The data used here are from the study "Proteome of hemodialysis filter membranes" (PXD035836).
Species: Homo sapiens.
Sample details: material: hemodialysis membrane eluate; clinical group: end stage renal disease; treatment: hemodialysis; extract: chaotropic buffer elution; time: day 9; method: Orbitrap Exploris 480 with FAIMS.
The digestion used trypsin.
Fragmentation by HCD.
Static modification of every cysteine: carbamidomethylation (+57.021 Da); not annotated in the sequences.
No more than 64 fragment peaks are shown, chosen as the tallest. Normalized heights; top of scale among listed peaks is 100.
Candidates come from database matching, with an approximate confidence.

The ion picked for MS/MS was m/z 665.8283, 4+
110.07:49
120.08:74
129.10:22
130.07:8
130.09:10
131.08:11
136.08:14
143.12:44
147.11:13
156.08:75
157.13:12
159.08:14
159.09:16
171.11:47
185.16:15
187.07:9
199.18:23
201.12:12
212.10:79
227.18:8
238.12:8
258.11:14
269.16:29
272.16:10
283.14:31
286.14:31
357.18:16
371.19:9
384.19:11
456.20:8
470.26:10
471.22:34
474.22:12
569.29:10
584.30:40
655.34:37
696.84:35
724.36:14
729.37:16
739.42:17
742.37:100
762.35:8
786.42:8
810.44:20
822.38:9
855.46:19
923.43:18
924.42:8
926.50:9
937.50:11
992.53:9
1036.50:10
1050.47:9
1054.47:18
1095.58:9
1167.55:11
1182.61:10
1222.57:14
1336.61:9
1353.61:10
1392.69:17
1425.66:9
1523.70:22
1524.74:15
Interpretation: VADALTNAVAHVDDMPNALSALSDLH
Estimated confidence: confident, 99%
Modified residues: none
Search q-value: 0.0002
Protein: Hemoglobin subunit alpha (HBA1, P69905)
Observed mass: 2659.284 Da
Stretches of unproven order: V1-A2, T6-V9, H11-D14, P16-L19
Fragment matches:
742.37	y7+
212.10	int(PN)
156.08	y1+
110.07	immonium H
171.11	b2+
143.12	a2+
584.30	y5+
655.34	y6+
696.84	b14++
471.22	y4+
283.14	int(PNA)
286.14	b3+
269.16	y2+
1523.70	b15+
855.46	b9+
1392.69	b14+
357.18	b4+
159.08	int(SA)
724.36	y7-H2O+
258.11	int(ADA)
201.12	int(LS)
384.19	y3+
131.08	int(SA-CO)
470.26	b5+
1036.50	y20-H2O++
371.19	int(ADAL)
926.50	b10+
187.07	int(AD)
762.35	b15++